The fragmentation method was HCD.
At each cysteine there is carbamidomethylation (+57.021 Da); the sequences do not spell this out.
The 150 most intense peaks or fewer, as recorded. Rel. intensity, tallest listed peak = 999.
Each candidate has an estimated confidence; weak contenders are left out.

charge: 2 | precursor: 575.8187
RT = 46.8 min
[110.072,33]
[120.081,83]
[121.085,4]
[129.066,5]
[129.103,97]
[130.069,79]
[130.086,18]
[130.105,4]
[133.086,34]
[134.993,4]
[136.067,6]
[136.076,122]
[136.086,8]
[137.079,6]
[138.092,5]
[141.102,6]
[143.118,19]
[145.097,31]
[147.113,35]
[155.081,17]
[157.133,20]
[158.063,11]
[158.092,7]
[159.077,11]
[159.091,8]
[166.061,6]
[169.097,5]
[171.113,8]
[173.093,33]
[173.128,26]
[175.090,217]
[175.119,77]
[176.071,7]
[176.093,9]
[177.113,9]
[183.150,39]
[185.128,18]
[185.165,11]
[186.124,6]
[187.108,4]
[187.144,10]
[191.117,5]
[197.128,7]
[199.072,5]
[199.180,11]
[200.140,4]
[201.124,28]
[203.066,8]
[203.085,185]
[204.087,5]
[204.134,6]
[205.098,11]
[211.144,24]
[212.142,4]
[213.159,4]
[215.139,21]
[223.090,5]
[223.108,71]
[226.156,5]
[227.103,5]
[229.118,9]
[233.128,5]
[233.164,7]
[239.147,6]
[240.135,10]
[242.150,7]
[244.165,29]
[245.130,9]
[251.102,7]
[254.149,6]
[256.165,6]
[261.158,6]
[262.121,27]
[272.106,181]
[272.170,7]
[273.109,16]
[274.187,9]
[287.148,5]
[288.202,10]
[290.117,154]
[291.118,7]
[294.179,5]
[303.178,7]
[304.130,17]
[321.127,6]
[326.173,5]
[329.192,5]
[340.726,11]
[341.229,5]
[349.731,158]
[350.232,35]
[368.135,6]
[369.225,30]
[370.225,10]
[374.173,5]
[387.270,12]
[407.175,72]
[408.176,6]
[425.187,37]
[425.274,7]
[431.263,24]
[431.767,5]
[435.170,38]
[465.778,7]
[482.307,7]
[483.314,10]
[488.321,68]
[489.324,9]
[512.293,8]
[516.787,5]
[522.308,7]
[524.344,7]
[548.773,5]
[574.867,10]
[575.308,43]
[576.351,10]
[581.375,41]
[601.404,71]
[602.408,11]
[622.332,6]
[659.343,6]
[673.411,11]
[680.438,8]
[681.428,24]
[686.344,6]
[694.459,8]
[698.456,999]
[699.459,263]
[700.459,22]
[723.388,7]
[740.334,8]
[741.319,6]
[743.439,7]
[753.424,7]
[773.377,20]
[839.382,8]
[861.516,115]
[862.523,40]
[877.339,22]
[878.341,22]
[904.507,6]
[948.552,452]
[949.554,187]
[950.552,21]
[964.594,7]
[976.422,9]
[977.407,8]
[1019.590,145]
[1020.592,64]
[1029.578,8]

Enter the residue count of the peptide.
It has 10 residues.

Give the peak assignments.
imm Y = 136.076; imm Y isotope = 137.079; y1-NH3 = 158.092; int. AS = 159.077; a2 = 175.090; y1 = 175.119; a2 isotope = 176.093; int. PL-CO = 183.150; int. LV-CO = 185.165; int. LT-CO = 187.144; int. LT-H2O = 197.128; b2 = 203.085; b2 isotope = 204.087; int. PL = 211.144; int. LV = 213.159; int. LT = 215.139; int. SY-CO = 223.108; int. SY = 251.102; a3 = 262.121; b3-H2O = 272.106; b3-H2O isotope = 273.109; y2 = 274.187; b3 = 290.117; b3 isotope = 291.118; y6-H2O 2+ = 340.726; y6-H2O 2+ isotope = 341.229; y6 2+ = 349.731; y6 2+ isotope = 350.232; y3 = 387.270; int. PLTL = 425.274; y7 2+ = 431.263; y7 2+ isotope = 431.767; b4-H2O = 435.170; y8-H2O 2+ = 465.778; y4 = 488.321; y4 isotope = 489.324; int. PLTLV = 524.344; y5 = 601.404; y5 isotope = 602.408; y6-NH3 = 681.428; y6 = 698.456; y6 isotope = 699.459; y6 2nd isotope = 700.459; y7 = 861.516; y7 isotope = 862.523; y8 = 948.552; y8 isotope = 949.554; y8 2nd isotope = 950.552; y9 = 1019.590; y9 isotope = 1020.592

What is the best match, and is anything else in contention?
MASYPLTLVR [99%]

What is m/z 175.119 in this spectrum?
That's y1 at m/z 175.119, in other words the last residue (R), charge 1+.

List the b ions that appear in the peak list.
b2 and b3.

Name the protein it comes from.
Mitochondrial carrier protein SCaMC-3L (SLC25A41, Q8N5S1), residues 298 to 307.